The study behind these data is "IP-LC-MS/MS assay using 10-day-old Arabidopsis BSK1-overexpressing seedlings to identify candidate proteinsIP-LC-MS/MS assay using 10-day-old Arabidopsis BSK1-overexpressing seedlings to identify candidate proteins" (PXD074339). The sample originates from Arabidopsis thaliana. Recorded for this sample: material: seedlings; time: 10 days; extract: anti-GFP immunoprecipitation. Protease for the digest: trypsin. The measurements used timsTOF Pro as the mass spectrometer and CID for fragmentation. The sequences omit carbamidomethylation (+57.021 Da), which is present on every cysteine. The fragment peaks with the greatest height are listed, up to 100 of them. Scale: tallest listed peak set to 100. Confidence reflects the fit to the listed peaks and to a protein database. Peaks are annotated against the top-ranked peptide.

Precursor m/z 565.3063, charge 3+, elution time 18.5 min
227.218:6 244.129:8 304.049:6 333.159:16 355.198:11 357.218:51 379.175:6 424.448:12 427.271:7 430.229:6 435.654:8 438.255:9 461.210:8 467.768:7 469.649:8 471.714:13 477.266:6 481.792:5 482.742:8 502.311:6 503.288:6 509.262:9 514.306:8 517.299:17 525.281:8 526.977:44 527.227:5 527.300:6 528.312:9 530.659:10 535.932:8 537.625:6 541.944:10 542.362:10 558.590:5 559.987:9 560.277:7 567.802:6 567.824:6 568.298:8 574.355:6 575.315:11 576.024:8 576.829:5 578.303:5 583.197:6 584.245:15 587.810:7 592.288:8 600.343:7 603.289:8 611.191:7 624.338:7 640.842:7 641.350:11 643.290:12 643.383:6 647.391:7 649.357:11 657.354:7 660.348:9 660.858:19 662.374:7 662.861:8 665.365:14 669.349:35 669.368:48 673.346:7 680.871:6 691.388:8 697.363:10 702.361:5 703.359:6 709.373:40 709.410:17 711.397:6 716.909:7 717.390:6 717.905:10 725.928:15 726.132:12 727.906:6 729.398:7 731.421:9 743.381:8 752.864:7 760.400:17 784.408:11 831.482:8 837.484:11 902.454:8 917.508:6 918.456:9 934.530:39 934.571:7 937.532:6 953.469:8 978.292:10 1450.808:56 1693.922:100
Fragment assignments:
1693.922  prec
1450.808  y15
357.218  b3
709.373  y7
934.530  y9
669.349  y14^2
660.858  y14-17^2
760.400  b8
333.159  internal GGAF
837.484  y8
697.363  b15-17^2
438.255  y4
660.348  y14-18^2
743.381  b8-17
525.281  y5
244.129  b2
568.298  y11-17^2
657.354  b14^2
467.768  y9^2
640.842  y13^2
716.909  y15-18^2
567.802  y11-18^2
717.390  y15-17^2
379.175  internal SGPH
917.508  y9-17
503.288  y10^2
576.829  y11^2
Shortlist:
* DKLGGAFAPKPSSGPHK [near certain]
Mods: none | Elemental formula: C76H120N22O22 | Calculated monoisotopic mass: 1692.8948 Da | Explained intensity: 43% | Backbone bonds with an ion: 11 of 16 | Precursor neutral mass: 1692.897 Da | Termini: one end was not made by the enzyme